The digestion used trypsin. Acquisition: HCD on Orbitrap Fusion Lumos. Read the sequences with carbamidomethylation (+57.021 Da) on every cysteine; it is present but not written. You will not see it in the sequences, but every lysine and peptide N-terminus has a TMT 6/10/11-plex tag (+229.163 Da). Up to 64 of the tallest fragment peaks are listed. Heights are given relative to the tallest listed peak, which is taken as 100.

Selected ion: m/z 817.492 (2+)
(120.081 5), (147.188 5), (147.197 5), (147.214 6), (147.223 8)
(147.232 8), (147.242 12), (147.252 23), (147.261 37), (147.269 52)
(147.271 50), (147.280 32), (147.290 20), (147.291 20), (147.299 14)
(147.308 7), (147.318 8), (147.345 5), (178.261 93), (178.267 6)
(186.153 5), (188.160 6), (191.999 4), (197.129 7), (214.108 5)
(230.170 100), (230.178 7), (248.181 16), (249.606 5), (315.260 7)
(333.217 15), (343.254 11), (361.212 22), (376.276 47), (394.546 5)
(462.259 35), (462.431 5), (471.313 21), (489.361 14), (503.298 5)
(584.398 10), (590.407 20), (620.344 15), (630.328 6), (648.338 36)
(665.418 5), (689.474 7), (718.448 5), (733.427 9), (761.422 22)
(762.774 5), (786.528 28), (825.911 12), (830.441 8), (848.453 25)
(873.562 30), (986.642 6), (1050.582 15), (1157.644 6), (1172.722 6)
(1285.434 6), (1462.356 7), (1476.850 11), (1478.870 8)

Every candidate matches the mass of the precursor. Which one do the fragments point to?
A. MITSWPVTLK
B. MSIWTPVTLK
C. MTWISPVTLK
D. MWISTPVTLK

Choice C, MTWISPVTLK. Tally of matched b and y ions: 7 for A, 7 for B, 13 for C and 7 for D.

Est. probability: 99%
Peak identities: 230.170 is cleaved tag, 333.217 is a1, 361.212 is b1, 376.276 is y1, 462.259 is b2, 489.361 is y2, 590.407 is y3, 620.344 is a3, 630.328 is b3-H2O, 648.338 is b3, 689.474 is y4, 733.427 is a4, 761.422 is b4, 786.528 is y5, 830.441 is b5-H2O, 848.453 is b5, 873.562 is y6, 986.642 is y7, 1172.722 is y8